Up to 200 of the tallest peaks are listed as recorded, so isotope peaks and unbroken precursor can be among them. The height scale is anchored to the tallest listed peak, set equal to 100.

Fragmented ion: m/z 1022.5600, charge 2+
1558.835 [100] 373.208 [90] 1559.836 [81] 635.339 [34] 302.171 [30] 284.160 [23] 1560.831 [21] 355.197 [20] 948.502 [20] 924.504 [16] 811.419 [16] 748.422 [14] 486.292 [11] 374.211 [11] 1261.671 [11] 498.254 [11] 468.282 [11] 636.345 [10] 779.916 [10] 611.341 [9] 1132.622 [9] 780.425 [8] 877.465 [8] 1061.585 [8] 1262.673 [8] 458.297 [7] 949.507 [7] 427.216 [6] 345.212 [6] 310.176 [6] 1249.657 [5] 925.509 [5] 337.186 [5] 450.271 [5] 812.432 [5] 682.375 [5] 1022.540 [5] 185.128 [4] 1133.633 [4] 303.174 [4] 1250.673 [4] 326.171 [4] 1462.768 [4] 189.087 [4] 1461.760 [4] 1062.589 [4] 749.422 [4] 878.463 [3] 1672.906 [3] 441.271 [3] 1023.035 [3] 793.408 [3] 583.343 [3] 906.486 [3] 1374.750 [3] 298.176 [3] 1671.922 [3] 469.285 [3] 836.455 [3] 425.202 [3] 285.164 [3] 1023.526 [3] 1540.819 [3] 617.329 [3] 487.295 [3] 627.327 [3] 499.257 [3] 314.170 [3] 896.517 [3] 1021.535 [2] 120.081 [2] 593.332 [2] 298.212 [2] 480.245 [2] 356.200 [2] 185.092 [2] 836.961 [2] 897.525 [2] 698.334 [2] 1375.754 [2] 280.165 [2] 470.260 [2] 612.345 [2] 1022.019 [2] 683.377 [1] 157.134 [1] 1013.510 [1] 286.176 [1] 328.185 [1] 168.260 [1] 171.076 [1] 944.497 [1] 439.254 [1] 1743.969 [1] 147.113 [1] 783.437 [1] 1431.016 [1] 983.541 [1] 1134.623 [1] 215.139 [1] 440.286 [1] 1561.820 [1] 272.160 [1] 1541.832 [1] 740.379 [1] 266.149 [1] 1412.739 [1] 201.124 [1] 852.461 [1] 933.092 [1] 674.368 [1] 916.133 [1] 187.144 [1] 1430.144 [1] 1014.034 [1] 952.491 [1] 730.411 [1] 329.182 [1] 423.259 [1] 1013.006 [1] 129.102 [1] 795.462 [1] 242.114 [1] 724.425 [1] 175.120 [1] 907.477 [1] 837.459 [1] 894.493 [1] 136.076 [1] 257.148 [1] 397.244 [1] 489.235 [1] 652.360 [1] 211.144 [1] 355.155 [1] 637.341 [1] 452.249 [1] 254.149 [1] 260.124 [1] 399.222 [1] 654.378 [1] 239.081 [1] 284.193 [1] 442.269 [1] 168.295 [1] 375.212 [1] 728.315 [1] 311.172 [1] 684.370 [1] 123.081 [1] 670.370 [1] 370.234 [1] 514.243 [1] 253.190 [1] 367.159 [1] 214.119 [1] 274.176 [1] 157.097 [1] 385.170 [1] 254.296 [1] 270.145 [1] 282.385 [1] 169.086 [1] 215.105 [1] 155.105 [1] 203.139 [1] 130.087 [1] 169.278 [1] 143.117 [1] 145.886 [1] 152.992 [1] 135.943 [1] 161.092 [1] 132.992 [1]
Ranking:
1) STIAIPSIEAIAELPLDYK, high
Chemical formula: C94H154N20O30 | Share of listed intensity explained: 79% | Bond coverage: 16 of 18 | Protein match: 5'-nucleotidase domain-containing protein 1 (NT5DC1, Q5TFE4) | Position in protein: 406-424 | Species: Homo sapiens | Residues whose order the peaks leave open: S1-T2, P15-L16
Assigned peaks: y1 at 147.113, y2 at 310.176, y3 at 425.202, y5 at 635.339, y6 at 748.422, y7 at 877.465, y8 at 948.502, y9 at 1061.585, y10 at 1132.622, y11 at 1261.671, y12 at 1374.750, y14 at 1558.835, y14 2+ at 779.916, y15 at 1671.922, y15 2+ at 836.455, b2 at 189.087, b3 at 302.171, b4 at 373.208, b5 at 486.292, b6 at 583.343, b7 at 670.370, b10 at 983.541, y1-H2O at 129.102, y1-NH3 at 130.087, y5-H2O at 617.329, y6-H2O at 730.411, y14-H2O at 1540.819, b2-H2O at 171.076, b3-H2O at 284.160, b4-H2O at 355.197, b5-H2O at 468.282, b7-H2O at 652.360, b9-H2O at 894.493, a2 at 161.092, a3 at 274.176, a4 at 345.212, a5 at 458.297, internal PS-CO at 157.097, internal IA-CO at 157.134, internal PS at 185.092, internal IA at 185.128, internal TI-CO at 187.144, internal SI at 201.124, internal IP at 211.144, internal TI at 215.139, internal IPS-H2O at 280.165, internal TIA at 286.176, internal IPS at 298.176, internal IAI at 298.212, internal IEA at 314.170, internal PLD at 326.171, internal PSIE at 427.216, internal LPLD at 439.254, internal PLDY at 489.235, internal PSIEA at 498.254, internal PSIEAI at 611.341, immonium Y at 136.076, b3-H2O isotope at 285.164, b3 isotope at 303.174, b4-H2O isotope at 356.200, b4 isotope at 374.211, b4 2nd isotope at 375.212, b5-H2O isotope at 469.285, b5 isotope at 487.295, internal PSIEA isotope at 499.257, internal PSIEAI isotope at 612.345, y5 isotope at 636.345, y6 isotope at 749.422, y15 2+ isotope at 836.961, y15 2+ 2nd isotope at 837.459, y7 isotope at 878.463, y8 isotope at 949.507, y9 isotope at 1062.589, y10 isotope at 1133.633, y11 isotope at 1262.673, y12 isotope at 1375.754, y14-H2O isotope at 1541.832, y14 isotope at 1559.836, y14 2nd isotope at 1560.831

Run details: Sample origin: Homo sapiens. Experimental condition: run type: fraction series; strain: HEK293; material: cells; fraction: 06. Fragmentation method: HCD.